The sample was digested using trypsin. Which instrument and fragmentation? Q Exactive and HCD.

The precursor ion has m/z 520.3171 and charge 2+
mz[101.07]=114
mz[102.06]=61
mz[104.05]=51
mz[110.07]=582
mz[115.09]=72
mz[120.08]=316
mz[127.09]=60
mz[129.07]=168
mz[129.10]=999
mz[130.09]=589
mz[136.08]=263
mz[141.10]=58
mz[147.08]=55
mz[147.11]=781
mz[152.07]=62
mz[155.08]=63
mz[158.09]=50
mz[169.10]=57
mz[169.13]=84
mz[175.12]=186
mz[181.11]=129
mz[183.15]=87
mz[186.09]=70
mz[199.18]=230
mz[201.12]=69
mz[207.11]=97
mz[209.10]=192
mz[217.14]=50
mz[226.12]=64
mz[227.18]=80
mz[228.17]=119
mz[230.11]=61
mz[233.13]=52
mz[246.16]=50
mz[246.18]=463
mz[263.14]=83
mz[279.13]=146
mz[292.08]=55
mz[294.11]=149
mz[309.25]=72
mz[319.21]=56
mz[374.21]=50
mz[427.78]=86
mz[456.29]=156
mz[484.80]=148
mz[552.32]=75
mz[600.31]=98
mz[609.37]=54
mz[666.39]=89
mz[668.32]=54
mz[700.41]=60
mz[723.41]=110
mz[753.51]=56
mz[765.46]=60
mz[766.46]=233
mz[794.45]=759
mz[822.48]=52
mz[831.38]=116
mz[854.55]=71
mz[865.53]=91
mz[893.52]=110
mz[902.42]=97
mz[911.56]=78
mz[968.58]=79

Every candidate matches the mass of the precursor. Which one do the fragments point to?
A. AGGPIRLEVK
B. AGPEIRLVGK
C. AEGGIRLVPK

A. Matched b and y ion counts: 13 for A, 8 for B and 4 for C.

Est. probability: 99%
What each peak is: 101.07 = a2, 102.06 = imm E, 129.07 = b2, 129.10 = y1-H2O, 130.09 = y1-NH3, 147.11 = y1, 158.09 = a3, 186.09 = b3, 228.17 = y2-H2O, 246.18 = y2, 427.78 = y7^2, 456.29 = y8^2, 484.80 = y9^2, 552.32 = b6, 609.37 = internal PIRLE, 766.46 = a8, 794.45 = b8, 854.55 = y7, 865.53 = a9, 893.52 = b9, 911.56 = y8, 968.58 = y9